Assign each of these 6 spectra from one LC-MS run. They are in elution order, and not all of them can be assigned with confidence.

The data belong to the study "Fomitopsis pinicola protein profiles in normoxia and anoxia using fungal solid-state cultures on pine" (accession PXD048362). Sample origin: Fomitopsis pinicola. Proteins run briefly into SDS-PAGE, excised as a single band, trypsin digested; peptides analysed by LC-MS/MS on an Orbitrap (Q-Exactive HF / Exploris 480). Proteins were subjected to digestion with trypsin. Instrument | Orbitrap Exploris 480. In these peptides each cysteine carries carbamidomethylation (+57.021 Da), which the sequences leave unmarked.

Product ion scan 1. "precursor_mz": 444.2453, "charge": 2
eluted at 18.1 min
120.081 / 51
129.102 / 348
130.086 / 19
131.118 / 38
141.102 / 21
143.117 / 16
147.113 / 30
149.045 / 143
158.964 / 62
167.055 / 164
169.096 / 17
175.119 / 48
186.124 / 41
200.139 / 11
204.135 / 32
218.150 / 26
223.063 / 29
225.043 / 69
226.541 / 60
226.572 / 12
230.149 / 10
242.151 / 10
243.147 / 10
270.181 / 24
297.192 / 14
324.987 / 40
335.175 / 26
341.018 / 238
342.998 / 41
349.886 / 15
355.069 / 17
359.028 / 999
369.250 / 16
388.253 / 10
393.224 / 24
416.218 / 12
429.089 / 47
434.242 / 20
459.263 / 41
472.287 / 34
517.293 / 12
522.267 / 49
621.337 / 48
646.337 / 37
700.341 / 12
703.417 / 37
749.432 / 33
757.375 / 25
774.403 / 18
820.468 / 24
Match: LQEEGLAK
Match confidence: 90%
Alternatives: none
Matched peaks:
ion	m/z
y1	147.11
y2	218.15
y4	388.25
y5	517.29
y6	646.34
y7	774.40
b2	242.15
y1-H2O	129.10
y1-NH3	130.09
y2-H2O	200.14
y7-NH3	757.38
Probably mixed in: TKADPAKVEAFR, charge 3, m/z 444.91; its peaks: y1 175.12, b2 230.15, y3 393.22, b4 416.22, y4 522.27, y5 621.34, y6 749.43, y7 820.47

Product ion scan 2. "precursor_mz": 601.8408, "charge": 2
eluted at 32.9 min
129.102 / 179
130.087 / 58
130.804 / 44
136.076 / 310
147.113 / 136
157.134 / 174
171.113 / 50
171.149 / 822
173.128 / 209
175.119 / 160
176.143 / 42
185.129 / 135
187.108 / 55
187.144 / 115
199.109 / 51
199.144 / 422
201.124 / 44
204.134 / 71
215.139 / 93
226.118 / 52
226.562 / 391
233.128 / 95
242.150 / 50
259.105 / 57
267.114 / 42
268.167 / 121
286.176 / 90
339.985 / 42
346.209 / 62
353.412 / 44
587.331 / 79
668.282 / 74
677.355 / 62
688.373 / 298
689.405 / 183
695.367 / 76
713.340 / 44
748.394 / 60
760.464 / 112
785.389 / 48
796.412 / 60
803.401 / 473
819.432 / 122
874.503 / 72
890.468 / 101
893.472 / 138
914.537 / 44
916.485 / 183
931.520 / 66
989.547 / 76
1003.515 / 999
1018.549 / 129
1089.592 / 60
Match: LASGNAGSALTIK
Match confidence: 90%
Alternatives: none
Matched peaks:
ion	m/z
y1	147.11
y8	760.46
y9	874.50
y10	931.52
y11	1018.55
y12	1089.59
b2	185.13
y1-H2O	129.10
y1-NH3	130.09
a2	157.13
Probably mixed in: VVSIDTNAVQR, charge 2, m/z 601.33; its peaks: y1 175.12, b2 199.14, b3 286.18, y5 587.33, y6 688.37, y7 803.40, y8 916.49, y9 1003.52

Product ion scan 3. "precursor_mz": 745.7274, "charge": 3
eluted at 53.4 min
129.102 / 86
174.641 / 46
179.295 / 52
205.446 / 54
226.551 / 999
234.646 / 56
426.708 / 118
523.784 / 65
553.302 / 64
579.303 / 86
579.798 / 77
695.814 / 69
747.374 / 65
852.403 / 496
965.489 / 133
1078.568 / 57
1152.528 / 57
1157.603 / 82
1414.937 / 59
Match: APTAKPVYGSGQILPSDTSAFK
Match confidence: 60%
Alternatives: none
Matched peaks:
ion	m/z
y5	553.30
y8	852.40
y8++	426.71
y9	965.49
y10	1078.57
b12	1157.60
b12++	579.30
y1-H2O	129.10

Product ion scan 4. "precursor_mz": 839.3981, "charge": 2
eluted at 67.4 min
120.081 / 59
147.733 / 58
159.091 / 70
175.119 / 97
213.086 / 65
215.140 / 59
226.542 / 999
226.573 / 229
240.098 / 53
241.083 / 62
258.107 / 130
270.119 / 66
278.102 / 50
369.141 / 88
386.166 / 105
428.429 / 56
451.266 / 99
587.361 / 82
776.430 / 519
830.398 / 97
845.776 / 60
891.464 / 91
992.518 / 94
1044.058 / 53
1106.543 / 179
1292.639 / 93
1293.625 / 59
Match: QEQWNTDPVEYIR
Match confidence: 99%
Alternatives: none
Matched peaks:
ion	m/z
y1	175.12
y3	451.27
y6	776.43
y7	891.46
y8	992.52
y9	1106.54
y10	1292.64
b2	258.11
b3	386.17
b2-H2O	240.10
b2-NH3	241.08
b3-NH3	369.14
precursor-H2O++	830.40
DP internal	213.09
Imm-W	159.09

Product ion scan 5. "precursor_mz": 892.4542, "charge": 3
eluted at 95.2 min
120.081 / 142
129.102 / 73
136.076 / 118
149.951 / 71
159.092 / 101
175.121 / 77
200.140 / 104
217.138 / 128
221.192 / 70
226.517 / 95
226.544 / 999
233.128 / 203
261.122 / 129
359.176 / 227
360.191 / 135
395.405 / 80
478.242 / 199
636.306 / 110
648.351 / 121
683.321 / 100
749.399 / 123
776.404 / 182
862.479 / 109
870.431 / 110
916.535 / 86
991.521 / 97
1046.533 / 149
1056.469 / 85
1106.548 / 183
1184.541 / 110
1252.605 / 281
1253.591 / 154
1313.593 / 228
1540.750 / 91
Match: EAHQLGLLTTPYVFDVDQAVAMTR
Match confidence: 90%
Alternatives: none
Matched peaks:
ion	m/z
y1	175.12
y4	478.24
y6	648.35
y7	776.40
y11	1252.61
b6	636.31
b7	749.40
b8	862.48
PYV internal	360.19
Imm-F	120.08
Imm-Y	136.08

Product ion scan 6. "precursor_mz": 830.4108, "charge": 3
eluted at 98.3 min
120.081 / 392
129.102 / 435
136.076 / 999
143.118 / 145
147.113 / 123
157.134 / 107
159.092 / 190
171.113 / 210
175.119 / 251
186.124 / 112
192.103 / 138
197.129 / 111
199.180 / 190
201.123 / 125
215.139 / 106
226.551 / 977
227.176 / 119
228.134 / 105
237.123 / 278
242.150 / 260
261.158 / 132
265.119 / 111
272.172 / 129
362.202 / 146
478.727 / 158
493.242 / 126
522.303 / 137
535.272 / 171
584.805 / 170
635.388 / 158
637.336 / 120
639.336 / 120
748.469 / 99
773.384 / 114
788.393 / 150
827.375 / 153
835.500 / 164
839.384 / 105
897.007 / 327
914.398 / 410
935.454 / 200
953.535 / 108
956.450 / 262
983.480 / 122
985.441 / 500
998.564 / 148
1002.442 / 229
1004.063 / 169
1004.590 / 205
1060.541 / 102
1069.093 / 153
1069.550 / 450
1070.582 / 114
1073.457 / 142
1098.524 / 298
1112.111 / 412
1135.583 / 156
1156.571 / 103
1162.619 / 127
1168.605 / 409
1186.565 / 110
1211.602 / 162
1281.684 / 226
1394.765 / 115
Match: IQVDPTGVDNDTVSLFYSSLYR
Match confidence: 60%
Alternatives: none
Matched peaks:
ion	m/z
y1	175.12
y6	788.39
y7	935.45
y9	1135.58
b2	242.15
Imm-F	120.08
Imm-Y	136.08